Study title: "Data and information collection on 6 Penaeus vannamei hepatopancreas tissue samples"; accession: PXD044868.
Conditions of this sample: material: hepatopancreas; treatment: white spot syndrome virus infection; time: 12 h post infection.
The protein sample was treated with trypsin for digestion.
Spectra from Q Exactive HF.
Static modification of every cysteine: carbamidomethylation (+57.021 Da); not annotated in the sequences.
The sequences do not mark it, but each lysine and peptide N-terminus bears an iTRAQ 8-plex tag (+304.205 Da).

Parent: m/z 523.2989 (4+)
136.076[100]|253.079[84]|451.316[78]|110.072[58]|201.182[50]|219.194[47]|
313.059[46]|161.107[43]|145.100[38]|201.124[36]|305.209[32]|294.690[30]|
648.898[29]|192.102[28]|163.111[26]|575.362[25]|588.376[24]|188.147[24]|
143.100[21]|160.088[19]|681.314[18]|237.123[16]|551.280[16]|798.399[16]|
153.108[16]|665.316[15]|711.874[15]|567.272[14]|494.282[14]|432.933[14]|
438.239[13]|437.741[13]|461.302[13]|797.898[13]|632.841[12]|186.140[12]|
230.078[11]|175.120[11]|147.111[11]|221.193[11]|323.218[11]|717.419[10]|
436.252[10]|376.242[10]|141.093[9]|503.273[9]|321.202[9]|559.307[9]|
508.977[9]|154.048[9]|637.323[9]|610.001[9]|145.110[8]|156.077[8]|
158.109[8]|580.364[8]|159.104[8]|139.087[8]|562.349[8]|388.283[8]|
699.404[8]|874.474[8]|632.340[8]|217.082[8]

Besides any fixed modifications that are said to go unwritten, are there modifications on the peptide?
Yes. To report: oxidation on M1.

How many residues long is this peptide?
The peptide has 9 residues.

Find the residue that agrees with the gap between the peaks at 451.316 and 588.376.
Delta = 137.060; match: histidine (H) (residue mass 137.059).

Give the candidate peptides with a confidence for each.
M(ox)DNIFKEHK, probability 0.99

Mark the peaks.
451.316  y1
110.072  immonium H
305.209  cleaved tag
294.690  y2^2+
648.898  y5^2+
575.362  y4^2+
588.376  y2
681.314  b3
567.272  b2
432.933  y5^3+
717.419  y3
503.273  b2-CH4SO
699.404  y3-H2O

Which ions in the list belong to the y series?
y1, y2, y3, y4 and y5.

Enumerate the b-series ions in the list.
b2 and b3.